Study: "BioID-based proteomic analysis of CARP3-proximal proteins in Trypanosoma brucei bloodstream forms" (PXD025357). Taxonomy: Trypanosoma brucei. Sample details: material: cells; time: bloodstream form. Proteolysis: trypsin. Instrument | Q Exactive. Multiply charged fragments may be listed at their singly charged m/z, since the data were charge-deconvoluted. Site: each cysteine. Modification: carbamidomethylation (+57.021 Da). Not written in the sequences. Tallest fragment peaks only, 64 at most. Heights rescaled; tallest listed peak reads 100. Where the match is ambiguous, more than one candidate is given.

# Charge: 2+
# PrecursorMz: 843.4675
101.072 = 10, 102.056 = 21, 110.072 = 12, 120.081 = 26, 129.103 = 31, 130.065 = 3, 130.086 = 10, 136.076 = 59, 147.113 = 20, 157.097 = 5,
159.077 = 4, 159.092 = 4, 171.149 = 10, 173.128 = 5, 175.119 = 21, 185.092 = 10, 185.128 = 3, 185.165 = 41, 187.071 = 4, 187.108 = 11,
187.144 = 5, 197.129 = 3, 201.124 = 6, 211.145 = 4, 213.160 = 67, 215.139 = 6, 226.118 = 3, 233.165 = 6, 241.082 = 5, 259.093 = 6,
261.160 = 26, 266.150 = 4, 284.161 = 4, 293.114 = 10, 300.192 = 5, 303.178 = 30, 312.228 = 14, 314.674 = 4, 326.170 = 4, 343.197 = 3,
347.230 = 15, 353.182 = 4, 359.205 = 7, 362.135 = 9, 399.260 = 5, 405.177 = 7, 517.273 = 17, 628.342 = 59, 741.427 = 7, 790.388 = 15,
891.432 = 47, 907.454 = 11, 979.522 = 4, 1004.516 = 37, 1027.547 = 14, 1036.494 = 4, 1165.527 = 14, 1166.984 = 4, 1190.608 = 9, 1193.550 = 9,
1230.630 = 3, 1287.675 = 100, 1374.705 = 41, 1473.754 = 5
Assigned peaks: 175.119 [y1+], 359.205 [y3+], 517.273 [y5+], 790.388 [y7+], 891.432 [y8+], 1004.516 [y9+], 1190.608 [y11+], 1287.675 [y12+], 1374.705 [y13+], 213.160 [b2+], 312.228 [b3+], 399.260 [b4+], 185.165 [a2+], 157.097 [internal-SP-CO], 159.077 [internal-SA], 173.128 [internal-IS-CO], 185.092 [internal-SP], 187.108 [internal-VS], 187.144 [internal-IT-CO], 197.129 [internal-IT-H2O], 201.124 [internal-IS], 215.139 [internal-IT], 266.150 [internal-VSP-H2O], 284.161 [internal-VSP], 300.192 [internal-LVS]
Best hit: VLVSPSVITCISASPR
Certainty: 99%
PTMs: only the fixed ones
Formula: C73H128N20O23S
Precursor mass error: +1.3 ppm
Share of listed intensity explained: 50%
Bond coverage: 10 of 15
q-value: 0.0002
Protein: Uncharacterized protein (Tb10.389.1070, Q388Y4)
Taxon: Trypanosoma brucei
Precursor neutral mass: 1684.920 Da
Residues whose order the peaks leave open: V1-L2, S6-V7, C10-I11, S12-A13, S14-P15